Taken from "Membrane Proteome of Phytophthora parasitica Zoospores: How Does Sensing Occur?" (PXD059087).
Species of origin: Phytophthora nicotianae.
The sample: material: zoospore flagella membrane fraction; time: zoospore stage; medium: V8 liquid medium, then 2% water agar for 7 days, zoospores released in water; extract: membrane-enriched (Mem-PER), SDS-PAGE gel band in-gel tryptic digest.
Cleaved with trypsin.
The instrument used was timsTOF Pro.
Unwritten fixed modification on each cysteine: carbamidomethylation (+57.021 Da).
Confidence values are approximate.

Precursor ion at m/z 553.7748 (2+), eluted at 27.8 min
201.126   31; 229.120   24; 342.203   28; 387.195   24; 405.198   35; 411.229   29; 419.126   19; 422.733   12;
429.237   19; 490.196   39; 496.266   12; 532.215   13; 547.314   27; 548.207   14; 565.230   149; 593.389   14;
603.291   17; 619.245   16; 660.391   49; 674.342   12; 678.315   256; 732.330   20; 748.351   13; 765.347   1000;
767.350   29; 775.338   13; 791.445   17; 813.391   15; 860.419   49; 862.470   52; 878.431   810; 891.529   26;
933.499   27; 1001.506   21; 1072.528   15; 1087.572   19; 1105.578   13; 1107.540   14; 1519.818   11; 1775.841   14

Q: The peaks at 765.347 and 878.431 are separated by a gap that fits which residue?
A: The interval measures 113.084 and matches leucine or isoleucine (L/I), residue mass 113.084.

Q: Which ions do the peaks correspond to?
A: 405.198 y3, 565.230 y4, 678.315 y5, 765.347 y6, 878.431 y7, 496.266 y8++, 229.120 b2, 342.203 b3, 429.237 b4, 548.207 y4-NH3, 860.419 y7-H2O, 411.229 b4-H2O, 813.391 b7-H2O, 201.126 a2, 419.126 internal CEE, 490.196 internal SLCE

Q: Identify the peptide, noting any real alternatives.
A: DLLSLCEEK
Estimated confidence: high

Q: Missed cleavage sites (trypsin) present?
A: Count: 0.

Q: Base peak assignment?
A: At m/z 765.347: y6, corresponding to the last 6 residues (SLCEEK), charge 1+.